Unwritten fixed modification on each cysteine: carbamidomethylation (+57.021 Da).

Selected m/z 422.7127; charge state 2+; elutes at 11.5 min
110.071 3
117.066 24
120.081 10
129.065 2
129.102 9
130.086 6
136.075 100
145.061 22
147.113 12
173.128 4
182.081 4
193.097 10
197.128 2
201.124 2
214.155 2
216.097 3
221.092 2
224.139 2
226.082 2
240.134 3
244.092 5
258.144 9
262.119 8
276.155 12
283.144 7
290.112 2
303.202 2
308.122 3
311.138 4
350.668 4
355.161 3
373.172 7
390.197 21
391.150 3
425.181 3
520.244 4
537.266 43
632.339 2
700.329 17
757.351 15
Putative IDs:
1. TNYYGVK (0.90)
Calculated mass: 843.4127 Da
Precursor error: -2.2 ppm
Matched intensity: 33%
Residues the ladder does not order: T1-N2, G5-V6
Peak labels:
| m/z | ion |
|---|---|
| 129.102 | y1-H2O |
| 130.086 | y1-NH3 |
| 136.075 | imm. Y |
| 147.113 | y1 |
| 216.097 | b2 |
| 303.202 | y3 |
Another precursor seems to contribute: SGYFNEK [z=2] - b2 145.061, y2 276.155, b3 308.122, y3 390.197, y4 537.266, y5 700.329, y6 757.351

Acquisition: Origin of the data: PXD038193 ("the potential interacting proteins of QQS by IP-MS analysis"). The sample was obtained from Arabidopsis thaliana. Experimental condition: material: anthers; time: flower stage 12-15; genotype: QQS overexpression (35S:QQS-Flag); extract: anti-FLAG immunoprecipitation. The digest was prepared with trypsin. Acquired on LTQ with HCD.